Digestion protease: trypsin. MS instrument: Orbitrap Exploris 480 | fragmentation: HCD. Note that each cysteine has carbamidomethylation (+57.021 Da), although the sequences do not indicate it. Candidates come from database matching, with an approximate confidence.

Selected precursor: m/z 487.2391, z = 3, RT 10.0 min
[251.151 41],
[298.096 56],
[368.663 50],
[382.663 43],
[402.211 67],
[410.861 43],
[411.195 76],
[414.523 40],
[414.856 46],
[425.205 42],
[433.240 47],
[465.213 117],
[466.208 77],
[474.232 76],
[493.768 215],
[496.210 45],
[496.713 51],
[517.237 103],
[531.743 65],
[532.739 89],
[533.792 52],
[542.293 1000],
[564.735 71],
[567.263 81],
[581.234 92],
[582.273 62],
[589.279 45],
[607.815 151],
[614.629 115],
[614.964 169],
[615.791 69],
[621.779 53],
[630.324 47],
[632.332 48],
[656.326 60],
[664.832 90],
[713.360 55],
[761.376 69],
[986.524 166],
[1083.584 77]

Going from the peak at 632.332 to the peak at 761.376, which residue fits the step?
The step is 129.044; glutamate (E) has residue mass 129.043 and matches it.

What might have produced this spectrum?
MNMPPKEAQASQK
Chance of being right: 99%
Runners-up: none

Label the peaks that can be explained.
433.240: y4+
632.332: y6+
761.376: y7+
986.524: y9+
493.768: y9++
1083.584: y10+
542.293: y10++
607.815: y11++
664.832: y12++
656.326: y12-NH3++

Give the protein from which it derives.
Phosphoglucosamine mutase (glmM, A0AAE6G2B0), residues 5 to 17.

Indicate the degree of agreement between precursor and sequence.
The mass error is -0.3 ppm, as the calculated m/z is 487.2392.

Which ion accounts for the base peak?
The annotation at m/z 542.293 is y10++, which stands for the last 10 residues (PPKEAQASQK), charge 2+.